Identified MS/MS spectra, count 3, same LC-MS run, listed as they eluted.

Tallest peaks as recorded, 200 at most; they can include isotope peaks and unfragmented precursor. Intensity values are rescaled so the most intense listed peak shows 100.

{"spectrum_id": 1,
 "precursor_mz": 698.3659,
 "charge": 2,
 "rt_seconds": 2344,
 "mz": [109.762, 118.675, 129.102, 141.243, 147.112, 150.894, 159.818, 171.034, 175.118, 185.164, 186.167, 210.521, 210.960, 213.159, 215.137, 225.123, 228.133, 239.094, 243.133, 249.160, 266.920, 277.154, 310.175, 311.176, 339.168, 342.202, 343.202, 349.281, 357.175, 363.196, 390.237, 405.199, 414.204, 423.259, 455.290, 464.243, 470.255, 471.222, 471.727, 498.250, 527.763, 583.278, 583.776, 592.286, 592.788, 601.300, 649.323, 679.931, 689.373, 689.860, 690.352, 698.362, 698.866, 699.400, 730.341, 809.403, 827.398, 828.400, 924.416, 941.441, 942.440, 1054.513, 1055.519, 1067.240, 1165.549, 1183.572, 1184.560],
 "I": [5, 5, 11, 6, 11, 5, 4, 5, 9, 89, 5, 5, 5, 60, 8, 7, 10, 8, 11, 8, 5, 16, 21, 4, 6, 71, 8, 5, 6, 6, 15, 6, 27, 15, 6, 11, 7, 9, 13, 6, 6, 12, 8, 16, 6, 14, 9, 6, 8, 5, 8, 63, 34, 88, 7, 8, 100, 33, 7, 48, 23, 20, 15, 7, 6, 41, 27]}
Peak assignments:
- y1, 175.118
- a2, 185.164
- a2 13C, 186.167
- b2, 213.159
- int. IE-CO, 215.137
- int. IE-H2O, 225.123
- int. IN, 228.133
- int. IE, 243.133
- b3, 342.202
- b3 13C, 343.202
- int. EIN, 357.175
- y3, 363.196
- y7-H2O^2, 405.199
- y7^2, 414.204
- b4, 455.290
- y4, 464.243
- int. IEIN, 470.255
- y8^2, 471.222
- y9^2, 527.763
- y10-H2O^2, 583.278
- y10-H2O^2 13C, 583.776
- y10^2, 592.286
- y10^2 13C, 592.788
- y5, 601.300
- precursor-NH3^2, 689.860
- precursor^2, 698.362
- precursor^2 13C, 698.866
- y6, 730.341
- y7, 827.398
- y7 13C, 828.400
- y8-NH3, 924.416
- y8, 941.441
- y8 13C, 942.440
- y9, 1054.513
- y9 13C, 1055.519
- y10-H2O, 1165.549
- y10, 1183.572
Proposed peptide: VIEINPEHTTSR
How sure: 99%

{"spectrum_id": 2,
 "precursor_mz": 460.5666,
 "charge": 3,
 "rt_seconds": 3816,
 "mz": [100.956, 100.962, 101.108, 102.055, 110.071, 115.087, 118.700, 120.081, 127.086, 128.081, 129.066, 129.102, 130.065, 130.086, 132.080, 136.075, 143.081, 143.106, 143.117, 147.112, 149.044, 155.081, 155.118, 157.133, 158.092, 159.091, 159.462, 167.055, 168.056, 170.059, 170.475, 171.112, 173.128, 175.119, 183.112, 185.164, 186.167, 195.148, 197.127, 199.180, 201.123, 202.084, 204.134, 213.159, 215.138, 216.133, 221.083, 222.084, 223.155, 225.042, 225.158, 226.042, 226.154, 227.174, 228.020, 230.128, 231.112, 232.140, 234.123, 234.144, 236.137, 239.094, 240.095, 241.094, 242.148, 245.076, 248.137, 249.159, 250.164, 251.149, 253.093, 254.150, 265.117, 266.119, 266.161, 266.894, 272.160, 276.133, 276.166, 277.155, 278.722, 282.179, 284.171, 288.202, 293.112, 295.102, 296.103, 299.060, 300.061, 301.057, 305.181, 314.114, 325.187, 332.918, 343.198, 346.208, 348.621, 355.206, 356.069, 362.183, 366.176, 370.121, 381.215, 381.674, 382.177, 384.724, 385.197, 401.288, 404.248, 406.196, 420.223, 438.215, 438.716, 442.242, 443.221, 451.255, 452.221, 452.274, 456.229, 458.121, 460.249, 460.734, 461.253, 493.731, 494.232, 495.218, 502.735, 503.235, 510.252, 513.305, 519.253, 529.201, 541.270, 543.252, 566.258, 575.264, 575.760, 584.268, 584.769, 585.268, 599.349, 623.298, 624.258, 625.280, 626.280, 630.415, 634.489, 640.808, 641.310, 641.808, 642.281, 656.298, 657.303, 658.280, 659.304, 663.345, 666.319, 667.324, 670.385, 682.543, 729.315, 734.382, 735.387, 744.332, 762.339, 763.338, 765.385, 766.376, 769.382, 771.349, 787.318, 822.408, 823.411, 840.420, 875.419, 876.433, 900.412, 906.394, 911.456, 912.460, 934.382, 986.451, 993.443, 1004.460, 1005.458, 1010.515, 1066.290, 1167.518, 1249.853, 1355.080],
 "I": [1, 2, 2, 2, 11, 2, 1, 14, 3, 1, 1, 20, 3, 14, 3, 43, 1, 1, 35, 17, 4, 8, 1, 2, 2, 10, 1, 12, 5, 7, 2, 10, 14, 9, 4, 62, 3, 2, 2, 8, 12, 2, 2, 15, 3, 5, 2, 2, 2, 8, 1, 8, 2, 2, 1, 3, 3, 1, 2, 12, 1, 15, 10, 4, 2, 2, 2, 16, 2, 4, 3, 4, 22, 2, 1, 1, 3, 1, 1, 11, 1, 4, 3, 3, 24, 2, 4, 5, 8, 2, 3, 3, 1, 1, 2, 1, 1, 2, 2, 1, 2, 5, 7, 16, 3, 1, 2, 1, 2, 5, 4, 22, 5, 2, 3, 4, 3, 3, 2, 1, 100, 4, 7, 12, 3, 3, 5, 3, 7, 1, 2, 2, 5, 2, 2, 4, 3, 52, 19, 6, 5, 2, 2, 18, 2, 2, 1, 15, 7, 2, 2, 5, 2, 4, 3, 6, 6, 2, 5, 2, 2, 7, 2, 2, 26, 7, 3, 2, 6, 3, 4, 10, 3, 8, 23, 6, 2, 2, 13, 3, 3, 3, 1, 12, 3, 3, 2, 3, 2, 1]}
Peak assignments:
- imm(K), 101.108
- imm(E), 102.055
- imm(H), 110.071
- imm(F), 120.081
- y1-H2O, 129.102
- y1-NH3, 130.086
- imm(Y), 136.075
- y1, 147.112
- a2, 185.164
- a2 13C, 186.167
- b2-H2O, 195.148
- b2, 213.159
- y2-H2O, 216.133
- int. LH-CO, 223.155
- y2, 234.144
- int. DE, 245.076
- int. LY-CO, 249.159
- int. LY-CO 13C, 250.164
- int. LH, 251.149
- int. HD, 253.093
- int. YE-CO, 265.117
- int. YE-CO 13C, 266.119
- int. LY, 277.155
- int. YE, 293.112
- int. LHD, 366.176
- y3, 381.215
- y6^2, 381.674
- y6^2 13C, 382.177
- int. LYE, 406.196
- y7^2, 438.215
- y7^2 13C, 438.716
- y8-H2O^2, 493.731
- y8-H2O^2 13C, 494.232
- int. ELHD, 495.218
- y8^2, 502.735
- y8^2 13C, 503.235
- y4, 510.252
- int. HDEF, 529.201
- int. YELH, 543.252
- y9-H2O^2, 575.264
- y9^2, 584.268
- y9^2 13C, 584.769
- y9^2 13C2, 585.268
- y5, 625.280
- y5 13C, 626.280
- y10^2, 640.808
- y10^2 13C, 641.310
- y10^2 13C2, 641.808
- y6-H2O, 744.332
- y6, 762.339
- y6 13C, 763.338
- y7, 875.419
- y8-H2O, 986.451
- y8, 1004.460
- y8 13C, 1005.458
- y9, 1167.518
Proposed peptide: VLYELHDEFSK
How sure: 99%
Apparently also in the isolation window: GIVTVAALDADAHK/3 at m/z 460.92, with b2 171.112, y2 284.171, y3 355.206, y5 541.270, y6 656.298, y7 769.382, y8 840.420, y9 911.456, y10 1010.515

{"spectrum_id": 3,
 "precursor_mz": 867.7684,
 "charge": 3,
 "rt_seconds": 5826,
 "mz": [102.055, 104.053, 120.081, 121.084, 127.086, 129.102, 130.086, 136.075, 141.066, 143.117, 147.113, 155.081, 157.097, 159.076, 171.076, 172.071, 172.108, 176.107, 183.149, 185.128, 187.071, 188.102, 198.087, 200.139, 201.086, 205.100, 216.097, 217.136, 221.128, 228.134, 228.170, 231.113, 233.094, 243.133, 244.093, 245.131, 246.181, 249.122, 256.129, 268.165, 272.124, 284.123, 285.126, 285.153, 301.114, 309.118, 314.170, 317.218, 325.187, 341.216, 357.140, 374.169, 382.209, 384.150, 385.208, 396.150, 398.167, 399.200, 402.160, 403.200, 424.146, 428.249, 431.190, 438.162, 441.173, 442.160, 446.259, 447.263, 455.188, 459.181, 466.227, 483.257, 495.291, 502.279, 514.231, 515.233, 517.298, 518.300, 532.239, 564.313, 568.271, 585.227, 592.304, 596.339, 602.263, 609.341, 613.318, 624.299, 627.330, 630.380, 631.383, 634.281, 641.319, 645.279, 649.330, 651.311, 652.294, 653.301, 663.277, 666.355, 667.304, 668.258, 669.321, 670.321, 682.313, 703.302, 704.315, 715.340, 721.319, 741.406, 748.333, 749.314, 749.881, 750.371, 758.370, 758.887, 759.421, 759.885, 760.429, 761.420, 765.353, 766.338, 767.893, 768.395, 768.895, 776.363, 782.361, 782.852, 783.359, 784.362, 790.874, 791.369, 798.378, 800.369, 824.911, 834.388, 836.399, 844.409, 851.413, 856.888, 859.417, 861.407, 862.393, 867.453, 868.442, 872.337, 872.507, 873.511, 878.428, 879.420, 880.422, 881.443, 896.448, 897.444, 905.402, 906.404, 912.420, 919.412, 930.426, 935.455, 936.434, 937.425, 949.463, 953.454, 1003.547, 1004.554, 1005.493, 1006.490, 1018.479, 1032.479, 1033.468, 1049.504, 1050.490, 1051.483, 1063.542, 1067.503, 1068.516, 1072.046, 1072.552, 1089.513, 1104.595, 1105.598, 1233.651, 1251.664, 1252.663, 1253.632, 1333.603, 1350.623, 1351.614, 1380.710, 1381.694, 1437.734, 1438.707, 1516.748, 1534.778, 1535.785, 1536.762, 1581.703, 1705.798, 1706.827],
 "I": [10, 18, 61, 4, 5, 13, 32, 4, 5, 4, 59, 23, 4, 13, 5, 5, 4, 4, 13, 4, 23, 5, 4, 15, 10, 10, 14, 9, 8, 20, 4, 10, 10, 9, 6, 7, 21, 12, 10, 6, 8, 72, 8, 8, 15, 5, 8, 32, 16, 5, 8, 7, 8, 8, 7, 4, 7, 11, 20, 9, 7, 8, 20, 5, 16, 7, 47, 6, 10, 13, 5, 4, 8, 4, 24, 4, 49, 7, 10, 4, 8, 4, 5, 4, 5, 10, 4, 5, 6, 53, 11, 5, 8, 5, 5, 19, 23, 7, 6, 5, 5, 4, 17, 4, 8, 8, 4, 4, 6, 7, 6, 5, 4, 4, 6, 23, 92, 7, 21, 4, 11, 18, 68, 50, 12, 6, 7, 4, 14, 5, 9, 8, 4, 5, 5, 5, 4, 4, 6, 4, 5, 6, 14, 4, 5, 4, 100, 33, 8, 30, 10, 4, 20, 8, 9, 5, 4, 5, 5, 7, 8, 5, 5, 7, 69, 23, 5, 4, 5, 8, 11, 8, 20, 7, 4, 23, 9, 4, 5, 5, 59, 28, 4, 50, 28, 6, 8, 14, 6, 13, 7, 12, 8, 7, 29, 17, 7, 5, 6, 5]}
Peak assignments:
- imm(E), 102.055
- imm(M), 104.053
- imm(F), 120.081
- imm(F) 13C, 121.084
- int. GP-CO, 127.086
- y1-H2O, 129.102
- y1-NH3, 130.086
- y1, 147.113
- int. GP, 155.081
- a2, 159.076
- int. GN, 172.071
- int. LA, 185.128
- b2, 187.071
- int. NT-CO, 188.102
- int. NT-H2O, 198.087
- int. IN-CO, 200.139
- int. AE, 201.086
- int. TM-CO, 205.100
- int. NT, 216.097
- int. ML-CO, 217.136
- int. FT-CO, 221.128
- int. IN, 228.134
- y2-H2O, 228.170
- int. FT-H2O, 231.113
- int. TM, 233.094
- int. LE, 243.133
- int. EN, 244.093
- int. ML, 245.131
- y2, 246.181
- int. FT, 249.122
- int. TGP, 256.129
- int. GPI, 268.165
- int. AEA, 272.124
- int. PGE, 284.123
- int. PGE 13C, 285.126
- int. NIG, 285.153
- b3, 301.114
- int. ELA, 314.170
- y3, 317.218
- int. PIN, 325.187
- int. INI, 341.216
- a4, 374.169
- int. GPIN, 382.209
- b4-H2O, 384.150
- int. LAEA, 385.208
- int. NPGE, 398.167
- int. NIGN, 399.200
- b4, 402.160
- y4-H2O, 428.249
- a5, 431.190
- b5-H2O, 441.173
- b5-NH3, 442.160
- y4, 446.259
- y4 13C, 447.263
- b5, 459.181
- int. PINIG, 495.291
- y9^2, 502.279
- y5, 517.298
- y5 13C, 518.300
- int. PGEFT, 532.239
- y6, 630.380
- y6 13C, 631.383
- a7, 641.319
- b7-H2O, 651.311
- b7-NH3, 652.294
- b7-NH3 13C, 653.301
- int. PGEFTM, 663.277
- b7, 669.321
- b7 13C, 670.321
- y7-H2O, 741.406
- y14-H2O^2, 758.887
- y7, 759.421
- y7 13C, 760.429
- b8-H2O, 765.353
- b8-NH3, 766.338
- y14^2, 767.893
- y14^2 13C, 768.395
- y14^2 13C2, 768.895
- b8, 783.359
- b8 13C, 784.362
- y15^2, 824.911
- y8, 872.507
- y8 13C, 873.511
- b9-H2O, 878.428
- b9-NH3, 879.420
- b9-NH3 13C, 880.422
- b9, 896.448
- b9 13C, 897.444
- b10-H2O, 935.455
- b10-NH3, 936.434
- y9, 1003.547
- y9 13C, 1004.554
- b11-H2O, 1049.504
- b11-NH3, 1050.490
- y20-NH3^2, 1063.542
- b11, 1067.503
- b11 13C, 1068.516
- y20^2, 1072.046
- y20^2 13C, 1072.552
- y10, 1104.595
- y10 13C, 1105.598
- y11-H2O, 1233.651
- y11, 1251.664
- y11 13C, 1252.663
- b14-NH3, 1333.603
- b14, 1350.623
- y12, 1380.710
- y13, 1437.734
- y14, 1534.778
- y14 13C, 1535.785
- b16-NH3, 1581.703
Proposed peptide: GENTGPINIGNPGEFTMLELAEAVK
How sure: 99%

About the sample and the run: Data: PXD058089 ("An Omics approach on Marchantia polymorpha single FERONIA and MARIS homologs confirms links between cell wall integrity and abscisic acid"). Source species: Marchantia polymorpha. The sample: run type: fraction series; material: thallus with rhizoids; pooled conditions: Tak-1, Tak-2, Mpfer-1, Mpmri-1; extract: strong cation exchange fractionation; fraction: SCX fraction 8. Proteolysis: trypsin. Acquisition: HCD on Q Exactive Plus.